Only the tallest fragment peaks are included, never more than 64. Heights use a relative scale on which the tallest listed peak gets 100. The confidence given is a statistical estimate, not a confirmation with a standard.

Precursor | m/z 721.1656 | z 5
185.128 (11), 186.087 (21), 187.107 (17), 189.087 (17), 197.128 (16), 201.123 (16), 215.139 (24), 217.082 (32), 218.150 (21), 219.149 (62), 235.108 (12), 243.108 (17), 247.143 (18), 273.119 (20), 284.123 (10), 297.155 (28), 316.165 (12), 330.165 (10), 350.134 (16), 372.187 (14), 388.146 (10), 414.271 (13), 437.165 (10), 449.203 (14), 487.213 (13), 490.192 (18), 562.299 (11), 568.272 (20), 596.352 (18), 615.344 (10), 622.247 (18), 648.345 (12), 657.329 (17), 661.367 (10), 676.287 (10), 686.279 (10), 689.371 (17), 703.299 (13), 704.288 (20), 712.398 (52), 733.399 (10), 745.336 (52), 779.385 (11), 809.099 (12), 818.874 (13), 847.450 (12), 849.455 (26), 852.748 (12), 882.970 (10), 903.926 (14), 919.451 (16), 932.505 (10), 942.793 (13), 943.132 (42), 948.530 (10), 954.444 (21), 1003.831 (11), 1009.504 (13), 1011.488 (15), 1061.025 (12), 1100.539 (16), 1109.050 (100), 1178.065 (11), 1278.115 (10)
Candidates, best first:
- FVSELSLATVSNHPVLTGIFPSHEAREDEYTR (fairly high, 90%)
PTMs: none
Chemical formula: C160H245N43O52
Theoretical neutral mass: 3600.7849 Da
Cleavages seen: 11 of 31
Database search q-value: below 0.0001
Protein match: Coenzyme A biosynthesis bifunctional protein CoaBC (dfp, Q8KFW3)
Location: 45-76
Organism: Chlorobaculum tepidum
Order not shown by the fragments: F1-V2, S3-L5, S6-L7, T9-V10, S11-H13, P14-L16, G18-I19, P21-D28, E29-R32
Interpreted peaks: 219.149 (a2) | 247.143 (b2) | 316.165 (b3-H2O) | 330.165 (internal SEL) | 568.272 (y4) | 745.336 (y12++) | 818.874 (y13++) | 847.450 (b8) | 903.926 (y15++) | 942.793 (y25+++) | 943.132 (y25+++ iso1) | 954.444 (y16++) | 1009.504 (y27+++) | 1100.539 (y19-NH3++) | 1109.050 (y19++) | 1278.115 (y22++)
Likely also present: ANGVNPVEHVVALDGLSM(+15.99)IVHPSNPVAK, 4+, precursor 720.88. Ions: 186.087 (b2) | 218.150 (y2) | 243.108 (b3) | 414.271 (y4) | 615.344 (y6) | 712.398 (y7) | 849.455 (y8) | 948.530 (y9)

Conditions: The sample under study is from Chlorobaculum tepidum TLS. The sample: material: whole cell lysate; time: 40 hours post incubation. Proteolysis: trypsin. Fragmentation was carried out by HCD.